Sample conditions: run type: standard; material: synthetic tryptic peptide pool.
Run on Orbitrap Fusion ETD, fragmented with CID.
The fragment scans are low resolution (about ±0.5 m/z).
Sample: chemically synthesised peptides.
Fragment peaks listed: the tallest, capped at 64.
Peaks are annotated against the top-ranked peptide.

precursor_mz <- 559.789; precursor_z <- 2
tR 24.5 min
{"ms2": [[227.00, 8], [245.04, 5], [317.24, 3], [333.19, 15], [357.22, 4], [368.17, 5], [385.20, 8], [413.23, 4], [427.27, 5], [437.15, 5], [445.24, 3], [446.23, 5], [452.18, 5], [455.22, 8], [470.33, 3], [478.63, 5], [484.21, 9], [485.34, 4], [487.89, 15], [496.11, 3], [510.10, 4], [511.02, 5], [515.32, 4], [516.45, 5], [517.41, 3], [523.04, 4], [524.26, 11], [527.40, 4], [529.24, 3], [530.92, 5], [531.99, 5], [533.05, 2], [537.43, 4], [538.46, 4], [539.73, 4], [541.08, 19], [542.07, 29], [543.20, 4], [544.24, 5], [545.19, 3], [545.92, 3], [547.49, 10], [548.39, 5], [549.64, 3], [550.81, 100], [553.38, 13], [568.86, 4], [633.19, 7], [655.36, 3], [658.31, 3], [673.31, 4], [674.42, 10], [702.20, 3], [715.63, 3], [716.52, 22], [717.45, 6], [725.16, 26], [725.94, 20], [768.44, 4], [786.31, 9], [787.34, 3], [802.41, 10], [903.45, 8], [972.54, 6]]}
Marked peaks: y3 +GEK at 333.19, y4 +I at 446.23, y6 +DL at 674.42, y7 +Q at 802.41, y8 +T at 903.45, y9 2+ +A at 487.89, b4 at 317.24, b5 +Q at 445.24, b7 +DL at 673.31, b8 +I at 786.31, b10 +GE at 972.54, b5-H2O at 427.27, b7-H2O at 655.36, b8-H2O at 768.44, precursor-H2O 2+ at 550.81, b8 13C at 787.34
Candidate sequences:
1. GSATQDLIGEK (99%)
Elemental formula: C46H79N13O19
Monoisotopic mass: 1117.5615 Da
Cleavages seen: 7 of 10
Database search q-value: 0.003
Precursor neutral mass: 1117.563 Da
Peptide ends: one end was not made by the enzyme
Residues whose order the peaks leave open: G1-S2, D6-L7, G9-E10